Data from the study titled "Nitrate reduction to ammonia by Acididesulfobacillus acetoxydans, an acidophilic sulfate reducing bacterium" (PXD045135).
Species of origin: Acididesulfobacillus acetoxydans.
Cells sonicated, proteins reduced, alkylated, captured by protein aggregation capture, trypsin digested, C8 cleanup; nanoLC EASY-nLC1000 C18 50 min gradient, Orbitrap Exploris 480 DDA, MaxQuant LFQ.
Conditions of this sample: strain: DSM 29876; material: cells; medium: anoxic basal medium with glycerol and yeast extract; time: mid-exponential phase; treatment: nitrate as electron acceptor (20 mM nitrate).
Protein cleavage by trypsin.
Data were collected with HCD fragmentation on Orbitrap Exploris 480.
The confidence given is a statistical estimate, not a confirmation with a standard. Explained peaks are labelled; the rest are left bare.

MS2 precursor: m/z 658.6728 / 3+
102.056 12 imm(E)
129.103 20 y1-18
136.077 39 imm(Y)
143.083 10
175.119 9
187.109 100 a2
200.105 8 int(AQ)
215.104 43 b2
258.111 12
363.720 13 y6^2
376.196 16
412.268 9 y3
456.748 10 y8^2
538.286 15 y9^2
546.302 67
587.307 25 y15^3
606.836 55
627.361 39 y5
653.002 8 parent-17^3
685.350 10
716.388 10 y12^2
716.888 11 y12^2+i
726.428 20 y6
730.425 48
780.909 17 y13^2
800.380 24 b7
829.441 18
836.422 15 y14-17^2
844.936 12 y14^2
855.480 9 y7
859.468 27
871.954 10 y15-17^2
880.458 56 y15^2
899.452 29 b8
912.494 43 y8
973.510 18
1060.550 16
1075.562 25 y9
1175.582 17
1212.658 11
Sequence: DVAQEKEVYGEVSQHKK (very strong, 99%)
Elemental formula: C85H136N24O30 | Precursor mass error: +5.6 ppm | Intensity explained: 65% | Cleavages seen: 11 of 16 | Protein match: 4Fe-4S ferredoxin-type, iron-sulphur binding domain protein (DEACI_2563, A0A8S0WGH5) | Neutral mass: 1972.997 Da
Apparently also in the isolation window: AADSNEALGINSR (2+, m/z 659.33): 143.08 [b2] | 175.12 [y1] | 258.11 [b3] | 376.20 [y3] | 546.30 [y5] | 730.43 [y7] | 859.47 [y8] | 973.51 [y9] | 1060.55 [y10]